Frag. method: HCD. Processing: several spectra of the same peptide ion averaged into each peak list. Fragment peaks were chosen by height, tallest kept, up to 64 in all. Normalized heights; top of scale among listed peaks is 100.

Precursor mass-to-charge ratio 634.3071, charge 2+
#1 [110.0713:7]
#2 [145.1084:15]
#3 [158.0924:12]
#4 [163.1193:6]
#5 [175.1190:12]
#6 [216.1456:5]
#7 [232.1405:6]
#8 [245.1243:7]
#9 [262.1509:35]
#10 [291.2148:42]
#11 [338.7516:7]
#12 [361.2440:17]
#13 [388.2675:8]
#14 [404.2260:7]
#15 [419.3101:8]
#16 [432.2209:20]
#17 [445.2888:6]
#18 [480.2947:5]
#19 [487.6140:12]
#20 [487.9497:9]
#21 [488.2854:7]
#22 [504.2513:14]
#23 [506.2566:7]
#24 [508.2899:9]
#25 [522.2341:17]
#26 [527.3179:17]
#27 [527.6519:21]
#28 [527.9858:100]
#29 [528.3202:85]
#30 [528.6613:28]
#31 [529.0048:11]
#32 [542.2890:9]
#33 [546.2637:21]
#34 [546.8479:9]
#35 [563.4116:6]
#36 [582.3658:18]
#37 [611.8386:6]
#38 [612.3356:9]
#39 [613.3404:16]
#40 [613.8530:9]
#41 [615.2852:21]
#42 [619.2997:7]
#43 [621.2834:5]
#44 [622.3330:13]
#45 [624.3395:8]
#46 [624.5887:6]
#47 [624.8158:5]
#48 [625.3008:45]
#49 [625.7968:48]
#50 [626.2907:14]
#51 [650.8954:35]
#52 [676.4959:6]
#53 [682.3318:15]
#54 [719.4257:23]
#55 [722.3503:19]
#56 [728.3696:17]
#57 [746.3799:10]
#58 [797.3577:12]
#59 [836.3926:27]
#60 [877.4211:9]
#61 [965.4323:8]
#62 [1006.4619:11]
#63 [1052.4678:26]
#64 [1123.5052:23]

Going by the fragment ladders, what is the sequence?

The 2+ precursor ion, m/z 634.3071, has neutral mass 1266.600 Da.

Starting from water plus a proton (19.018), the y series reads from the C-terminus:
y1 175.1190: +156.1012 = R
y2 262.1509: +87.0319 = S
y4 522.2341: +260.0832 = a gap that could be E + M
y6 722.3503: +200.1162 = a gap that could be L/I + S, or T + V
y7 836.3926: +114.0423 = N
y8 965.4323: +129.0397 = E
y9 1052.4678: +87.0355 = S
Intact peptide (MH+) less the final y ion: 215.14 = A with the terminal +144.10

Reading the b ions from the N-terminus, with a proton (1.007) as the start:
b1 216.1456: +215.1383 = A with the terminal +144.10
b3 432.2209: +216.0753 = a gap that could be C + L/I, or D + T, or E + S
b4 546.2637: +114.0428 = N
b6 746.3799: +200.1162 = a gap that could be L/I + S, or T + V
b7 877.4211: +131.0412 = M
b8 1006.4619: +129.0408 = E
Subtracting water and the last b ion from MH+: 243.13 = a gap that could be R + S

These singly charged ions give only part of the sequence: [+144.1021]-ASEN[200.1162]MESR.

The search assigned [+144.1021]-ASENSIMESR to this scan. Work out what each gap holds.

200.1162: SI, 200.116 by calculation
Total: 1266.600 Da calculated, 1266.600 Da from the precursor.

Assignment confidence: near certain
Ions assigned: {"intact tag": 145.1084, "y1-NH3+": 158.0924, "y1+": 175.1190, "b1+": 216.1456, "y2-NH3+": 245.1243, "y2+": 262.1509, "a3+": 404.2260, "b3+": 432.2209, "y4+": 522.2341, "b4+": 546.2637, "b5-H2O+": 615.2852, "precursor-H2O++": 625.3008, "precursor-NH3++": 625.7968, "precursor-NH3++ M+1": 626.2907, "y6+": 722.3503, "b6-H2O+": 728.3696, "b6+": 746.3799, "y7+": 836.3926, "b7+": 877.4211, "y8+": 965.4323, "b8+": 1006.4619, "y9+": 1052.4678}